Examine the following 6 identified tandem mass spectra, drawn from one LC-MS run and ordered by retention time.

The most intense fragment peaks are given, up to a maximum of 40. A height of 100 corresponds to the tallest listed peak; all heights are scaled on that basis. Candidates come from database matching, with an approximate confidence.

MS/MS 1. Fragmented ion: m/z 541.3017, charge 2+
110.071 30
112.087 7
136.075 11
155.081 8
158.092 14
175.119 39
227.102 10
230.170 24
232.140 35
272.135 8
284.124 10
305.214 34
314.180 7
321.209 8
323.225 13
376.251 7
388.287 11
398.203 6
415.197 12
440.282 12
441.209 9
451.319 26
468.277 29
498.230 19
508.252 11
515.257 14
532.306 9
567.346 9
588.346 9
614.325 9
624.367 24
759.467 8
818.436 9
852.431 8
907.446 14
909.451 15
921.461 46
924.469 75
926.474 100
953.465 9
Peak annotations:
mz,ion
112.087,imm(R-NH3)
136.075,imm(Y)
158.092,y1-NH3
175.119,y1
232.140,y2
284.124,int(GPE)
305.214,tag ion
440.282,a1
441.209,y4-NH3
468.277,b1
498.230,y5-NH3
515.257,y5
567.346,b2
614.325,y6
624.367,b3
Call: [TMTpro]-YVGPEGR
Estimated probability: 0.99

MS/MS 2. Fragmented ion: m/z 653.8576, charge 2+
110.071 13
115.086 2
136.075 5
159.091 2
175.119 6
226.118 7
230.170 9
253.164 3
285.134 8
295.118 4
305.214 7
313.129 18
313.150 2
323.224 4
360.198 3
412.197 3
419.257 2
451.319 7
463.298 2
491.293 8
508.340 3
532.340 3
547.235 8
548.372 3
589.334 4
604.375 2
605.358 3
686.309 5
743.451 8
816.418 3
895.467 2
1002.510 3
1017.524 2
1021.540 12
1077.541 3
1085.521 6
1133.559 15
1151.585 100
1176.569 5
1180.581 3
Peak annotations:
mz,ion
159.091,imm(W)
305.214,tag ion
463.298,a1
491.293,b1
547.235,y5
604.375,b2
686.309,y6-NH3
743.451,b3-NH3
816.418,y7
Call: [TMTpro]-WIRPQSSE
Estimated probability: 0.90

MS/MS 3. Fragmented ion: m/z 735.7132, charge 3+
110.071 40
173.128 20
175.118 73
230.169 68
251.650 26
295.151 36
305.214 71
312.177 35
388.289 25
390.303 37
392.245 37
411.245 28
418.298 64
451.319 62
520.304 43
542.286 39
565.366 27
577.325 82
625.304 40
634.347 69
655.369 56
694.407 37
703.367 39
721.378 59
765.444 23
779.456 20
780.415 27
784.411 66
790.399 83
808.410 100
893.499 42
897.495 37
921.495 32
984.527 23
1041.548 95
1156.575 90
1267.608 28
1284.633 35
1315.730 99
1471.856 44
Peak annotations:
mz,ion
110.071,imm(H)
175.118,y1
295.151,y2-NH3
305.214,tag ion
312.177,y2
392.245,b1
411.245,y3
520.304,b2
542.286,y4
577.325,b3
634.347,b4
655.369,y5
703.367,b5-H2O
721.378,b5
780.415,a6
784.411,y6
790.399,b6-H2O
808.410,b6
893.499,a7
897.495,y7
921.495,b7
984.527,y8
1041.548,y9
1156.575,y10
1267.608,y11-NH3
1284.633,y11
Call: [TMTpro]-SQGGSSLQDGSLELMVHR
Estimated probability: 0.99

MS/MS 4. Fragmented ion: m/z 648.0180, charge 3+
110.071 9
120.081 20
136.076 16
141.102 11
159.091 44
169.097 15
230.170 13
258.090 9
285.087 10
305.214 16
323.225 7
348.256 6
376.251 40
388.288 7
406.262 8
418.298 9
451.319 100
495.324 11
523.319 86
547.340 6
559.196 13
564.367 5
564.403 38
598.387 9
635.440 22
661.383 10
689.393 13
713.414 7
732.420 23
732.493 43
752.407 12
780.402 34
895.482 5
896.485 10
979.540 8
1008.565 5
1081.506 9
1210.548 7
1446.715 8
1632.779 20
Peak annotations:
mz,ion
120.081,imm(F)
141.102,int(PA-CO)
159.091,imm(W)
169.097,int(PA)
258.090,int(PC[Carbamidomethyl])
305.214,tag ion
348.256,a1
376.251,b1
451.319,y1
495.324,a2
523.319,b2
559.196,int(PC[Carbamidomethyl]WD)
564.403,y2
635.440,y3
732.493,y4
752.407,a4
780.402,b4
1081.506,b6
1210.548,b7
Call: [TMTpro]-AFPC[Carbamidomethyl]WDEPAIK[TMTpro]
Estimated probability: 0.99

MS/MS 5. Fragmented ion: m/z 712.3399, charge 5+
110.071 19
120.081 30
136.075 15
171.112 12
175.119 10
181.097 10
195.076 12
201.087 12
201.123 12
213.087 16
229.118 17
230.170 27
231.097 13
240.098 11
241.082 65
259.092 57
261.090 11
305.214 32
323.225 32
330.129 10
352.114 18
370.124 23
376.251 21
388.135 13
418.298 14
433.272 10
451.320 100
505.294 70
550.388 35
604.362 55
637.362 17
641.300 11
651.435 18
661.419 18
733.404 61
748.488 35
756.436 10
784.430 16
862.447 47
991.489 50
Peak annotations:
mz,ion
201.087,int(EA)
201.123,int(TV)
229.118,int(EV)
231.097,int(EE-CO)
241.082,int(EE-H2O)
259.092,int(EE)
261.090,int(EM)
305.214,tag ion
330.129,int(EEA)
370.124,int(EEE-H2O)
376.251,b1
388.135,int(EEE)
451.320,y1
505.294,b2
550.388,y2
604.362,b3
651.435,y3
733.404,b4
748.488,y4
862.447,b5
991.489,b6
Call: [TMTpro]-AEVEEEMEEEEAEEEQVVEEEPTVK[TMTpro]
Estimated probability: 0.90

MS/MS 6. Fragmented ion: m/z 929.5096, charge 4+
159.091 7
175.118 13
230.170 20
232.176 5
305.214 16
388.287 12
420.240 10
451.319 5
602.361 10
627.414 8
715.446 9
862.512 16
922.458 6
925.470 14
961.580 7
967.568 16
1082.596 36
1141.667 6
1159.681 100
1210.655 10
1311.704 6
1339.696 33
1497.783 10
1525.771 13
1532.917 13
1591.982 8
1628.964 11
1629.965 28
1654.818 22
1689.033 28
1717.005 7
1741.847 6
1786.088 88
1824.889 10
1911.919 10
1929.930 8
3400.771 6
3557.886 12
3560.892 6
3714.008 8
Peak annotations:
mz,ion
159.091,imm(W)
175.118,y1
305.214,tag ion
420.240,b1
602.361,y6
627.414,int(PPK[TMTpro])
715.446,y7
862.512,y8
961.580,y9
967.568,b3
1082.596,b4
1141.667,y11-H2O
1159.681,y11
1210.655,b5
1311.704,a6
1339.696,b6
1497.783,a7
1525.771,b7
1591.982,y12
1654.818,b8
1689.033,y13
1741.847,b9
1786.088,y14
1824.889,b10-H2O
1911.919,b11-H2O
1929.930,b11
Call: [TMTpro]-DK[TMTpro]DDQEWESTSPPK[TMTpro]PTVFISGVIAR
Estimated probability: 0.99

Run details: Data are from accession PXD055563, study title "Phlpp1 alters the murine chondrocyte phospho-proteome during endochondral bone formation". Source species: Mus musculus. Experimental condition: material: chondrocytes; extract: total protein (unenriched); fraction: 09. Digestion of the proteins employed trypsin. Instrument used: Orbitrap Fusion Lumos.